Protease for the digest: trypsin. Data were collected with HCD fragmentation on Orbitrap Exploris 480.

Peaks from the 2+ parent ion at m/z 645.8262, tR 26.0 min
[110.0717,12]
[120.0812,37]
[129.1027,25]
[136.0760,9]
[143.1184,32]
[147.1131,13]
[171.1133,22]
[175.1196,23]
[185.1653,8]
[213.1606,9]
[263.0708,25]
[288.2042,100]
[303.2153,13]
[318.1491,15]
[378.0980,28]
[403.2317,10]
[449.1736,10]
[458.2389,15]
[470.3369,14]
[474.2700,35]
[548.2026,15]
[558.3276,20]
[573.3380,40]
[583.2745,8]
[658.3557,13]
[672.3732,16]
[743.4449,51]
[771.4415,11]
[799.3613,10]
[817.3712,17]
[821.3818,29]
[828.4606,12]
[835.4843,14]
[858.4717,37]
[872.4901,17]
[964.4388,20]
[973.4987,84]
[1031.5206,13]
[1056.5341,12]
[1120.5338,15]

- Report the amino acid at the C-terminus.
  Arginine, written R.

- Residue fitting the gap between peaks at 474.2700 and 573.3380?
  The distance between the peaks is 99.0680, which fits the residue mass of valine (V), 99.0684.

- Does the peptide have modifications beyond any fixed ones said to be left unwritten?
  Yes - oxidation on M3.

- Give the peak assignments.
  143.12 a2+; 171.11 b2+; 175.12 y1+; 263.07 int. M(ox)D; 288.20 y2+; 318.15 b3+; 378.10 int. M(ox)DD; 403.23 y3+; 474.27 y4+; 548.20 b5+; 573.34 y5+; 583.27 b6-CH4SO+; 743.44 y7+; 799.36 b8-H2O+; 817.37 b8+; 858.47 y8+; 973.50 y9+; 1056.53 y10-CH4SO+; 1120.53 y10+

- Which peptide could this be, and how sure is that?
  GLM(ox)DDVAVADIR (prob. 99%)